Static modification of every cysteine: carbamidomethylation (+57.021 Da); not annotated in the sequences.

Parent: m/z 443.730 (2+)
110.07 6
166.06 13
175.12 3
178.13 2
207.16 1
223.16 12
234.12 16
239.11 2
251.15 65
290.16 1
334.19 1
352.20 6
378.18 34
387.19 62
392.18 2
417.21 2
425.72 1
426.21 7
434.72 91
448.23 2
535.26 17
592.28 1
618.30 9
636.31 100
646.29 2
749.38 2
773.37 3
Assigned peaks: 636.31 y5; 434.72 precursor-H2O^2; 251.15 b2; 387.19 y6^2; 378.18 y6-H2O^2; 535.26 y4; 223.16 a2; 618.30 y5-H2O; 110.07 Imm-H; 352.20 b3; 773.37 y6; 175.12 y1; 448.23 y3; 239.11 int HT; 334.19 b3-H2O
Candidate: LHTSSWR
Estimated confidence: 0.99
PTMs: none
Explained intensity: 89%
Cleavages seen: 5 of 6
Measured neutral mass: 885.445 Da

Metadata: Fragmentation was carried out by HCD. These are synthetic peptides, not a digest.